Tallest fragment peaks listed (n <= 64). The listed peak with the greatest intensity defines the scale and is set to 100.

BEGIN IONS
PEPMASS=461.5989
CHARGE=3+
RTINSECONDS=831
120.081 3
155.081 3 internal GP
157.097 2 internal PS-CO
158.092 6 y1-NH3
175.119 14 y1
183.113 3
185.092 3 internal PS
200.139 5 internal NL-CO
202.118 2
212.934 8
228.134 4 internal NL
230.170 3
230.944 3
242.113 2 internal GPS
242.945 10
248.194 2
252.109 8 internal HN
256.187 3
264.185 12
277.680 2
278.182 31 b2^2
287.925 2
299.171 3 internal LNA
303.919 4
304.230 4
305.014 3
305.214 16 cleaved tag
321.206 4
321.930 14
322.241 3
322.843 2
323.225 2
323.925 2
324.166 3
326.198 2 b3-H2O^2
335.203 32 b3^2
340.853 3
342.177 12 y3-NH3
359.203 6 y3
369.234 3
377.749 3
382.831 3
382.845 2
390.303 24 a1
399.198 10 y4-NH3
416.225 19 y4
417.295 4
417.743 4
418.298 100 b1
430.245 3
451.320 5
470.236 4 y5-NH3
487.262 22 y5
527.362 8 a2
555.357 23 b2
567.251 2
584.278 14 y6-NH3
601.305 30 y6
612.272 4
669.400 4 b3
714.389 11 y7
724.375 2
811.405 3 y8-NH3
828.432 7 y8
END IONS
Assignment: (+304.21)-LHNLNAGPSR
Estimated confidence: 0.99
Alternatives: none in contention
Modifications: a TMTpro tag on the N-terminus
Formula: C53[13C]7H100N18[15N]2O17
Calculated monoisotopic mass: 1381.7751 Da
Precursor error: -0.2 ppm
Share of listed intensity explained: 77%
Backbone bonds with an ion: 8 of 9
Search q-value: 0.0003
Protein: Glycerol-3-phosphate dehydrogenase, mitochondrial (Gpd2, P35571)
Position in protein: 454-463
Neutral mass: 1381.775 Da
Residues the ladder does not order: P8-S9

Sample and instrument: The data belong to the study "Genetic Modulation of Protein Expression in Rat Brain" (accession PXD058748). The analysed material came from Rattus norvegicus. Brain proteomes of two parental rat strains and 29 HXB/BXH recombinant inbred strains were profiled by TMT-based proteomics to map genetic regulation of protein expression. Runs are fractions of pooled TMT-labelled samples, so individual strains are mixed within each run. Recorded for this sample: material: whole brain. Enzyme: trypsin. Mass spectrometer Orbitrap Fusion, fragmentation HCD.